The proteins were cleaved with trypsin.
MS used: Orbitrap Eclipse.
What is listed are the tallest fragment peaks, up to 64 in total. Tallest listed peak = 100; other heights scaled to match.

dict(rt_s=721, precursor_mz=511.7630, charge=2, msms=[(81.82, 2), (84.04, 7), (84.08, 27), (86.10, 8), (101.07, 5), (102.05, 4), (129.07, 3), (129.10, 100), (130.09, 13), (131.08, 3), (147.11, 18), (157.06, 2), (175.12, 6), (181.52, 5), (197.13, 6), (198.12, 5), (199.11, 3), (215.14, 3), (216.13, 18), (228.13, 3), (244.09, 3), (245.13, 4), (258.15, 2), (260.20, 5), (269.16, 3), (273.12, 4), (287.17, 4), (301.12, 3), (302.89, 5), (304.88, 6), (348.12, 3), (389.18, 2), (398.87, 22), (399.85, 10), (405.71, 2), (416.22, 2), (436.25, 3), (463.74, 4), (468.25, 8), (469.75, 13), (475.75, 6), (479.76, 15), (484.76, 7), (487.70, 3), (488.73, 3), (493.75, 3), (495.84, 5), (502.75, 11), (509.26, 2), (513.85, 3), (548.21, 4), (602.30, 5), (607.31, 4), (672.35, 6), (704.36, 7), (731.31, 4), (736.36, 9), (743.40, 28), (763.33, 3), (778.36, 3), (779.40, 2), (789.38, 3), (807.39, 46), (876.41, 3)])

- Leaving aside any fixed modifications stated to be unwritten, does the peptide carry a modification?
  Yes, this peptide carries oxidation on M5.

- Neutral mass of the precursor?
  That works out to 1021.511 Da: (m/z − 1.00728) × 2.

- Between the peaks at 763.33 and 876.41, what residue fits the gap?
  Between the peaks lies a gap of 113.08, matching leucine or isoleucine (L/I), for which the residue mass is 113.08.

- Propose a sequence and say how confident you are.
  SKAEM[+15.9949]EALK
Match probability: 0.99

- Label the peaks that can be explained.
  147.11 y1, 260.20 y2, 607.31 y5, 736.36 y6, 807.39 y7, 468.25 y8^2, 216.13 b2, 287.17 b3, 416.22 b4, 763.33 b7, 876.41 b8, 129.10 y1-18, 130.09 y1-17, 672.35 y6-64, 743.40 y7-64, 789.38 y7-18, 436.25 y8-64^2, 198.12 b2-18, 199.11 b2-17, 269.16 b3-18, 273.12 b5-18^2, 479.76 parent-64^2, 348.12 int AEM[+15.9949], 84.04 imm E-18, 84.08 imm K-17, 86.10 imm L/I, 102.05 imm E

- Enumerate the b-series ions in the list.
  b2, b3, b4, b7 and b8.